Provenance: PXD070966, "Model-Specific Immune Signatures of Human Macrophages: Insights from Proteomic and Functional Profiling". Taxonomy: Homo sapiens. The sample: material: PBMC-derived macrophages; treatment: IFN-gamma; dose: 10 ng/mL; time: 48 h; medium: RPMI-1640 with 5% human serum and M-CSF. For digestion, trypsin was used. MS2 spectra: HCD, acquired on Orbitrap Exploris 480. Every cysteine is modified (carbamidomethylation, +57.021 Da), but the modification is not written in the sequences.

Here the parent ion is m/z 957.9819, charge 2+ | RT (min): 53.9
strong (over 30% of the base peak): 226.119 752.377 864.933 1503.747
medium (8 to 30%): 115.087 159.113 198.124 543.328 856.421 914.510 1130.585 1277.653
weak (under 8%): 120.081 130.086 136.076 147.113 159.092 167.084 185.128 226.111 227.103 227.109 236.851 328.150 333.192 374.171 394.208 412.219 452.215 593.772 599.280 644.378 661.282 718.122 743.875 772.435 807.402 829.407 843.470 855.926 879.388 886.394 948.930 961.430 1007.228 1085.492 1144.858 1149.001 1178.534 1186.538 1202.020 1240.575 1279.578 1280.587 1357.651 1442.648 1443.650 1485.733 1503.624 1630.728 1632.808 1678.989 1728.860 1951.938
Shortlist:
- SVPQPEFSEAAQTPLWK, 0.99
Modifications: none
Molecular formula: C88H131N21O27
Monoisotopic mass: 1913.9523 Da
Bond coverage: 11 of 16
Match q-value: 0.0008
Protein match: PML-RARA-regulated adapter molecule 1 (PRAM1, Q96QH2)
Protein positions: 240-256
Taxon: Homo sapiens
Precursor neutral mass: 1913.949 Da
Stretches of unproven order: S1-V2, P3-Q4, P5-E6, S8-E9, P14-L15
Annotation: {"y13+": 1503.747, "y15++": 864.933, "int(PQ)": 226.119, "y13++": 752.377, "y15-NH3++": 856.421, "y4+": 543.328, "int(PQ-CO)": 198.124, "y10+": 1130.585, "y11+": 1277.653, "a2+": 159.113, "y8+": 914.510, "int(PQPE)": 452.215, "y7+": 843.470, "y6+": 772.435, "y2+": 333.192, "int(PEF)": 374.171, "y5+": 644.378, "y15-H2O++": 855.926, "b4-H2O+": 394.208, "int(PE)": 227.103, "y14-H2O++": 807.402, "immonium W": 159.092, "y15+": 1728.860, "y1+": 147.113, "int(PQPEF)": 599.280, "y13-H2O+": 1485.733, "immonium F": 120.081, "int(PEFSEA)": 661.282, "y1-NH3+": 130.086, "b4+": 412.219}